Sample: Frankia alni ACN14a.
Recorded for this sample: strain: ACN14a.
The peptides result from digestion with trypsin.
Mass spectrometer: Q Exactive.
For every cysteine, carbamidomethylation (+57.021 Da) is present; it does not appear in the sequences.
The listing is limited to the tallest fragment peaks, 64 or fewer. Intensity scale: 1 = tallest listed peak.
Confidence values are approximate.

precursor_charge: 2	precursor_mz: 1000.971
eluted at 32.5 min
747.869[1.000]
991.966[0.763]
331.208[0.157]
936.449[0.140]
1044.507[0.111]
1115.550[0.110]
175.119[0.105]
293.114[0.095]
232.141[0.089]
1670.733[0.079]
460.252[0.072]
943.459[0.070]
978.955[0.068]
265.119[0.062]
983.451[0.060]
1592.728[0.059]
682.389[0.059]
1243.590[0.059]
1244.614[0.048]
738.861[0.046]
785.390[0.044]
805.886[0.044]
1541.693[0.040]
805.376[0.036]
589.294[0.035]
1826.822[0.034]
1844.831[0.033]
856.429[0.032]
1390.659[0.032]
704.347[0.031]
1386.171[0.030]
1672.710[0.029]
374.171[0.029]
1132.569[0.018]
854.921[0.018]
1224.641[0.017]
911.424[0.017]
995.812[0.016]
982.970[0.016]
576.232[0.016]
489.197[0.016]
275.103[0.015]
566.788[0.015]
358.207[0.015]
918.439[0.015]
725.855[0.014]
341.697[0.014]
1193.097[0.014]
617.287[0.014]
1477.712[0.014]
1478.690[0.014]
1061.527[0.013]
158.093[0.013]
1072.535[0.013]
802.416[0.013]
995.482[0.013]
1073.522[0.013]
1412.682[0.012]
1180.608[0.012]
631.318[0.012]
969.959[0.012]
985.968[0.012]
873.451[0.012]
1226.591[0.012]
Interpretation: EYVDSFQATSAGREEVGR (99%)
Chemical formula: C84H129N25O32; Calculated monoisotopic mass: 1999.9235 Da; Matched intensity: 84%; Bond coverage: 14 of 17; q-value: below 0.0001; Taxon: Frankia alni
Interpreted peaks:
  175.119 y1
  232.141 y2
  331.208 y3
  460.252 y4
  589.294 y5
  802.416 y7
  873.451 y8
  1061.527 y10
  1132.569 y11
  566.788 y11(2+)
  704.347 y13(2+)
  747.869 y14(2+)
  805.376 y15(2+)
  854.921 y16(2+)
  936.449 y17(2+)
  293.114 b2
  1541.693 b14
  1670.733 b15
  1826.822 b17
  158.093 y1-NH3
  785.390 y7-NH3
  856.429 y8-NH3
  943.459 y9-NH3
  1044.507 y10-NH3
  1115.550 y11-NH3
  1243.590 y12-NH3
  1390.659 y13-NH3
  1477.712 y14-NH3
  738.861 y14-H2O(2+)
  1592.728 y15-NH3
  275.103 b2-H2O
  374.171 b3-H2O
  489.197 b4-H2O
  576.232 b5-H2O
  265.119 a2
  991.966 p-H2O(2+)